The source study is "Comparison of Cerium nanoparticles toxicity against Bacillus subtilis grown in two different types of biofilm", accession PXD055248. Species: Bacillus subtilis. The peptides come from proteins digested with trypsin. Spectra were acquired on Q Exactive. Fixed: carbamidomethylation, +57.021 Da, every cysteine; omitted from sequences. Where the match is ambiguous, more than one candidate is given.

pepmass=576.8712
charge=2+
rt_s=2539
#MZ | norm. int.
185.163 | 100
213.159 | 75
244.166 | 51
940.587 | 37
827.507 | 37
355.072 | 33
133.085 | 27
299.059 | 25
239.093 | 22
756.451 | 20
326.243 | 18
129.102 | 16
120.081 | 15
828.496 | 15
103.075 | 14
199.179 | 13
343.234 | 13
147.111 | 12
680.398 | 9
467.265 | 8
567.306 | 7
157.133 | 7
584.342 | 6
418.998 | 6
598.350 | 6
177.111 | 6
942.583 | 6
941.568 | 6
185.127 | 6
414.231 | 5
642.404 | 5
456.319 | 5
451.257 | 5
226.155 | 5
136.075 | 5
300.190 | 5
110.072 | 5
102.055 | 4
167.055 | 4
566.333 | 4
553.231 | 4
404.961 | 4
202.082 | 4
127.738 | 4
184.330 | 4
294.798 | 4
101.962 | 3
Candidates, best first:
1) VLLANSVLVPK [confident]
Calculated monoisotopic mass: 1151.7278 Da
Share of listed intensity explained: 62%
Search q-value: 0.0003
Species: Bacillus subtilis
Measured neutral mass: 1151.728 Da
Identified fragments: y1 = 147.111 | y2 = 244.166 | y3 = 343.234 | y4 = 456.319 | y7 = 756.451 | y8 = 827.507 | y9 = 940.587 | b2 = 213.159 | b3 = 326.243 | b6 = 598.350 | y1-H2O = 129.102 | y2-H2O = 226.155 | b7-NH3 = 680.398 | a2 = 185.163 | int LA-CO = 157.133 | int LA = 185.127 | int NS = 202.082 | int SVL = 300.190 | int NSVL = 414.231